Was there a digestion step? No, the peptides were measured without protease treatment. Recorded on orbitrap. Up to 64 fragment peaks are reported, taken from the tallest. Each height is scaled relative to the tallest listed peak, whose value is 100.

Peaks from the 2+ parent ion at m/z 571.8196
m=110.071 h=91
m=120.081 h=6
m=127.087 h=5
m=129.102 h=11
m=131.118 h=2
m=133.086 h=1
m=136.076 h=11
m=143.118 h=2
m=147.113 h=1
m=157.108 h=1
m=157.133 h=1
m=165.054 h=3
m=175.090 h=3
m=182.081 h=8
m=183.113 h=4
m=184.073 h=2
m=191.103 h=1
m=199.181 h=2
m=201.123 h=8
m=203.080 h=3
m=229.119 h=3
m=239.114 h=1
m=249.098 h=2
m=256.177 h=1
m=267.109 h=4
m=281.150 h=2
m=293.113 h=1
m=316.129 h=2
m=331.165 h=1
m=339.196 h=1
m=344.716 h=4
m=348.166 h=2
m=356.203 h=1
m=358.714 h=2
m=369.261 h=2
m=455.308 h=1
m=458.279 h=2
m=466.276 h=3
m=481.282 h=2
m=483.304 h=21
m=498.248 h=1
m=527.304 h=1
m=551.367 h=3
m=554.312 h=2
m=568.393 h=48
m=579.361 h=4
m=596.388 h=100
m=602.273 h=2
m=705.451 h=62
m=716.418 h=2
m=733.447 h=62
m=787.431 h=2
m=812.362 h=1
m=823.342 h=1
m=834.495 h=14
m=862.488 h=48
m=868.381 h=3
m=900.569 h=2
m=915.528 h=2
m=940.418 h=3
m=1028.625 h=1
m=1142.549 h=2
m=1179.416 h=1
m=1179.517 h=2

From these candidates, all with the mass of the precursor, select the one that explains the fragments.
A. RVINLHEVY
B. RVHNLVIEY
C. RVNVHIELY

A

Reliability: near certain
Fragment assignments:
| m/z | ion |
|---|---|
| 182.081 | y1 +Y |
| 281.150 | y2 +V |
| 256.177 | b2 +RV |
| 369.261 | b3 +I |
| 483.304 | b4 +N |
| 596.388 | b5 +L |
| 733.447 | b6 +H |
| 862.488 | b7 +E |
| 481.282 | b8^2+ +V |
| 466.276 | b4-NH3 |
| 579.361 | b5-NH3 |
| 716.418 | b6-NH3 |
| 358.714 | b6-NH3^2+ |
| 455.308 | a4 |
| 568.393 | a5 |
| 705.451 | a6 |
| 834.495 | a7 |
| 201.123 | internal EV-CO |
| 229.119 | internal EV |
| 239.114 | internal HE-CO |
| 249.098 | internal HE-H2O |
| 267.109 | internal HE |
| 110.071 | imm H |
| 136.076 | imm Y |